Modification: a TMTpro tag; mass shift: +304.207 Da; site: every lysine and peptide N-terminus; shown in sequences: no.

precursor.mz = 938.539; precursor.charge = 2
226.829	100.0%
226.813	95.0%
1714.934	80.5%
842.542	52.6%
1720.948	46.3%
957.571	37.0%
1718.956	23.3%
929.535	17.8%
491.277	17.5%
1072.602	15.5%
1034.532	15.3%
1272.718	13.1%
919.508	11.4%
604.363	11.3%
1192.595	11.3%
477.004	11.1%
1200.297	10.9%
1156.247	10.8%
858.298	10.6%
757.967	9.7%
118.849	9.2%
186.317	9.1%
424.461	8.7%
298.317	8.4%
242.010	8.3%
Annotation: 842.542 -> y8 | 957.571 -> y9 +D | 1072.602 -> y10 +D | 1272.718 -> y12 +TV | 491.277 -> b2 +GE | 604.363 -> b3 +L | 919.508 -> b6 +TVD | 1034.532 -> b7 +D | 1192.595 -> b9 +SA | 929.535 -> prec-H2O++
Matches: {"GELTVDDSAIIGIIR": "90%"}
Chemical formula: C76[13C]7H143N19[15N]2O27
Share of listed intensity explained: 31%
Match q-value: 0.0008
Precursor neutral mass: 1875.063 Da
Order taken from the database: G1-E2, T4-V5, S8-A9, I10-R15

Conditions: Digestion of the proteins employed trypsin. Instrument | Orbitrap Fusion Lumos.